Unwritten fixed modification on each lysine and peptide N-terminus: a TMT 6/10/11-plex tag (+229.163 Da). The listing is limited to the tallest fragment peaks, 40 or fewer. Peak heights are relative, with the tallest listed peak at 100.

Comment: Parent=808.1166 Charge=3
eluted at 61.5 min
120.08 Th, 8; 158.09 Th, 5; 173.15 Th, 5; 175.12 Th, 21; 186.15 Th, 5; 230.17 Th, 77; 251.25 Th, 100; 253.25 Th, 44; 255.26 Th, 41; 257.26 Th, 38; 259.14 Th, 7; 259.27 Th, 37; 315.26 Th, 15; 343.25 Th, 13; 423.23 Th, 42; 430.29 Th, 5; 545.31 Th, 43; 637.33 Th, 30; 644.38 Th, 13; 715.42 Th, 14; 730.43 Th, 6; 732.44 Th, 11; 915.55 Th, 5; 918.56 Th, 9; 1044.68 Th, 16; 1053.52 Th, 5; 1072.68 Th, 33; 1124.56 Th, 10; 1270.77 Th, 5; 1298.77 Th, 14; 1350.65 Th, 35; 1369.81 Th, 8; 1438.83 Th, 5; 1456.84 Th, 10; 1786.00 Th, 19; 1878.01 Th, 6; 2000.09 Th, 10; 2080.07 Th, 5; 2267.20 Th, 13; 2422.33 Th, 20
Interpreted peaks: 175.12 is y1+ +R, 423.23 is y3+ +FT, 637.33 is y5+ +VD, 1053.52 is y9+, 1124.56 is y10+ +A, 1350.65 is y12+ +PE, 1878.01 is y15+ +VAK, 2080.07 is y17+ +SD, 343.25 is b1+ +I, 430.29 is b2+ +S, 545.31 is b3+ +D, 644.38 is b4+ +V, 715.42 is b5+ +A, 1072.68 is b6+ +K, 1298.77 is b8+ +PE, 1369.81 is b9+ +A, 1456.84 is b10+ +S, 1786.00 is b13+ +LTD, 2000.09 is b15+ +VD, 158.09 is y1-NH3+, 259.14 is y2-NH3+, 1438.83 is b10-H2O+, 315.26 is a1+, 1044.68 is a6+, 1270.77 is a8+, 2422.33 is prec+, 120.08 is Imm-F, 230.17 is intact tag
Candidate peptides:
* ISDVAKPEASLTDVDFTR - very strong, 99%
Modifications: only the fixed ones
Error: +5.1 ppm
Intensity explained: 61%

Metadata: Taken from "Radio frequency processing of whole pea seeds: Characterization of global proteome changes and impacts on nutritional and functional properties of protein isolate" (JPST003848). Origin (species): Lathyrus oleraceus subsp. oleraceus. Sample conditions: material: seed protein isolate. Proteins were cut into peptides with trypsin. Which instrument? Q Exactive.